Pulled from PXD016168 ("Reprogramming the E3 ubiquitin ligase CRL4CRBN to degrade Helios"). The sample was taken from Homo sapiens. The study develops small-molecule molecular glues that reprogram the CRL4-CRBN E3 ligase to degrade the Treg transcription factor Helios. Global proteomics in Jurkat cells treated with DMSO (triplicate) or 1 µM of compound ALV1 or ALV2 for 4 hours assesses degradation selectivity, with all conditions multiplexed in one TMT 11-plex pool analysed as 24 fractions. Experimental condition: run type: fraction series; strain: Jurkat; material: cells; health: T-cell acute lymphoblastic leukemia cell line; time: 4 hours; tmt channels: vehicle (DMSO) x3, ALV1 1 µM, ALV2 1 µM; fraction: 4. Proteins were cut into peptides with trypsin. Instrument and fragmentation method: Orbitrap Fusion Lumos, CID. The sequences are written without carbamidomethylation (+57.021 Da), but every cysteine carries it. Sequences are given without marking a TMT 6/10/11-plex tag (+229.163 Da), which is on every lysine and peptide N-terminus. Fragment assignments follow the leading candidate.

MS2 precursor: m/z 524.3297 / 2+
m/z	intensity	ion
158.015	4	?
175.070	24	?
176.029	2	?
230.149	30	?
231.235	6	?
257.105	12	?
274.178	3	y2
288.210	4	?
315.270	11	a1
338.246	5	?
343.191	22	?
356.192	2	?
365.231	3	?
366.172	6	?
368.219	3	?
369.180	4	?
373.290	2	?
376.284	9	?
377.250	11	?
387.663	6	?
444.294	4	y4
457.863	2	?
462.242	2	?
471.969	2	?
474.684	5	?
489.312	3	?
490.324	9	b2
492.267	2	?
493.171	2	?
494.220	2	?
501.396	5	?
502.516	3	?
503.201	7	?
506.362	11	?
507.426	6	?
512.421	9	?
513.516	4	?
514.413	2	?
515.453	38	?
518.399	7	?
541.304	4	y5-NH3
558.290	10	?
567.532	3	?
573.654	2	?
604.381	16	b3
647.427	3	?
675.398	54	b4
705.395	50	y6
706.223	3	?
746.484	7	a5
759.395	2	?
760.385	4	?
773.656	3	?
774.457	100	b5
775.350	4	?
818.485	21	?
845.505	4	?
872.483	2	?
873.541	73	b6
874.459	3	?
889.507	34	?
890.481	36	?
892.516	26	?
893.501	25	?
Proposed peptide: LFNAVVR
Certainty: very strong
Modifications: only the fixed ones; Formula: C46[13C]4H83N12[15N]O11; Precursor mass error: +0.9 ppm; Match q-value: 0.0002; From protein: BTB/POZ domain-containing protein 2 (BTBD2, Q9BX70); Measured neutral mass: 1046.645 Da; Order not shown by the fragments: none